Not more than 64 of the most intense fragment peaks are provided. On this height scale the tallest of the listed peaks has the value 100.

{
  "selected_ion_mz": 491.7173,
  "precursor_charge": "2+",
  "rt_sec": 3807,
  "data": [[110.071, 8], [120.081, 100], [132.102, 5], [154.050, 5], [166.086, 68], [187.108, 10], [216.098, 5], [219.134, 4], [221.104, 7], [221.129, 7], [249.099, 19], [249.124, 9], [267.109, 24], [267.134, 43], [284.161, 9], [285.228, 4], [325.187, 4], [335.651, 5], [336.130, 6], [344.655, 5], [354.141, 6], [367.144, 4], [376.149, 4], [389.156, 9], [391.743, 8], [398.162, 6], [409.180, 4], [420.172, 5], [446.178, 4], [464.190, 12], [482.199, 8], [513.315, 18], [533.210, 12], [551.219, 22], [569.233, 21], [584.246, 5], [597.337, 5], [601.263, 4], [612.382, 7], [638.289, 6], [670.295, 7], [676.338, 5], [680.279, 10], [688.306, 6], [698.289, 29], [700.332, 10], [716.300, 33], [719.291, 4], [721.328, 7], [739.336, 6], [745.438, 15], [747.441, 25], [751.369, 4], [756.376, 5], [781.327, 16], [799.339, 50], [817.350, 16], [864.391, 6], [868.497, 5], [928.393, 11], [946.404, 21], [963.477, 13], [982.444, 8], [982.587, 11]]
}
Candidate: EHSQSFTF
Assignment confidence: firm, 99%
Monoisotopic mass: 981.4192 Da
Error: +0.9 ppm
Matched intensity: 58%
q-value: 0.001
Protein match: Chaperone Ric-8A (RIC8A, Q9NPQ8)
Measured neutral mass: 981.420 Da
Fragment ions: y1+ 166.086 | y2+ 267.134 | b2+ 267.109 | b3+ 354.141 | b4+ 482.199 | b5+ 569.233 | b6+ 716.300 | b7+ 817.350 | b7++ 409.180 | y2-H2O+ 249.124 | b2-H2O+ 249.099 | b3-H2O+ 336.130 | b4-H2O+ 464.190 | b5-H2O+ 551.219 | b6-H2O+ 698.289 | b7-H2O+ 799.339 | a6+ 688.306 | int(SQ) 216.098 | imm. H 110.071 | imm. F 120.081

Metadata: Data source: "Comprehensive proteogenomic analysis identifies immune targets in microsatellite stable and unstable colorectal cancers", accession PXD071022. Taxon: Homo sapiens. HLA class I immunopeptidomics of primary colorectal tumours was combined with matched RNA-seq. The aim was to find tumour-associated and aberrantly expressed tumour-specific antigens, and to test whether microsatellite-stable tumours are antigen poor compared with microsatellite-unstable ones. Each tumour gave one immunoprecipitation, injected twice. Experimental condition: material: primary tumor tissue (colon); clinical group: colorectal adenocarcinoma; extract: HLA class I peptides (W6/32 immunoprecipitation). Data were acquired on peptides that had not been treated with a protease. Instrument used: Orbitrap Ascend.